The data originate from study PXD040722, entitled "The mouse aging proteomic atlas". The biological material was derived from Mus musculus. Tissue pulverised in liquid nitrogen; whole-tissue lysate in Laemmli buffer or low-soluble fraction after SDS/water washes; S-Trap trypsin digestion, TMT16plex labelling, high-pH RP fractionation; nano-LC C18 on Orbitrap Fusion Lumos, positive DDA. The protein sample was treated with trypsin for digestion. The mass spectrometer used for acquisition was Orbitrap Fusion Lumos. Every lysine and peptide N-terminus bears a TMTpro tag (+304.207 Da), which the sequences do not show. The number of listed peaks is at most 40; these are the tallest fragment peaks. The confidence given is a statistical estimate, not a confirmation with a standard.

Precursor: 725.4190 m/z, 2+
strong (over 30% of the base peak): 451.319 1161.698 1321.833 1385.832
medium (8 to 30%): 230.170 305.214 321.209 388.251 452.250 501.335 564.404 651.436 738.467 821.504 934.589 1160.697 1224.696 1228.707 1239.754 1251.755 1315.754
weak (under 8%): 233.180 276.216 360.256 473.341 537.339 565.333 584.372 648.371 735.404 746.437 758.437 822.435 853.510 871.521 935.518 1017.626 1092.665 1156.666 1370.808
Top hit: M[Oxidation]LM[Oxidation]SSIK (0.99)
PTMs: oxidation on M1 and oxidation on M3
Error: +0.4 ppm
Backbone bonds with an ion: 6 of 6
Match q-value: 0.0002
Source protein: Inositol monophosphatase 1 (Impa1, O55023)
Precursor neutral mass: 1448.823 Da
What each peak is: 305.214 -> intact tag, 451.319 -> y1, 452.250 -> b1, 501.335 -> b2-CH4SO, 537.339 -> a2, 564.404 -> y2, 565.333 -> b2, 648.371 -> b3-CH4SO, 651.436 -> y3, 735.404 -> b4-CH4SO, 738.467 -> y4, 821.504 -> y5-CH4SO, 822.435 -> b5-CH4SO, 934.589 -> y6-CH4SO, 935.518 -> b6-CH4SO